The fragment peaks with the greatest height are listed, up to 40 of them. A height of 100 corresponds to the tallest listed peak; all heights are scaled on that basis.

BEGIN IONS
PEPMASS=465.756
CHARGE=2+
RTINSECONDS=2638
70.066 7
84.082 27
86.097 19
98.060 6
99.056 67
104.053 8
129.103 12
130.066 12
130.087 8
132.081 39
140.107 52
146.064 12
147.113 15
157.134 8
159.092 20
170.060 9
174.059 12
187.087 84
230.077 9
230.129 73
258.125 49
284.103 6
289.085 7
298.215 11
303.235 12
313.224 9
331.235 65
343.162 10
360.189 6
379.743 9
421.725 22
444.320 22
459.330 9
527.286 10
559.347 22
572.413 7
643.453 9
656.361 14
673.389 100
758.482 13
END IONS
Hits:
1) AWNDIK[Propionyl]K - 90%
Calculated monoisotopic mass: 929.4971 Da | Intensity explained: 57% | Bond coverage: 5 of 6 | Protein's organism: Homo sapiens | Measured neutral mass: 929.497 Da
Fragment annotation:
147.11,y_1
331.24,y_2
444.32,y_3
559.35,y_4
673.39,y_5
258.13,b_2
129.10,y_1-H2O
130.09,y_1-NH3
313.22,y_2-H2O
656.36,y_5-NH3
421.73,y_6-NH3^2+
230.13,a_2
230.08,ND internal
298.22,IK[Propionyl] internal
343.16,NDI internal
527.29,NDIK[Propionyl] internal
84.08,immonium K-NH3
86.10,immonium L/I
159.09,immonium W

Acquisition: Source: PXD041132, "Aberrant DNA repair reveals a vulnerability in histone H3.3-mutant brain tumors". Source species: Homo sapiens. Conditions of this sample: strain: U2OS; material: cells (histone gel bands from total extract). Enzyme used for proteolysis: trypsin. Fragmentation: HCD; instrument: Q Exactive HF.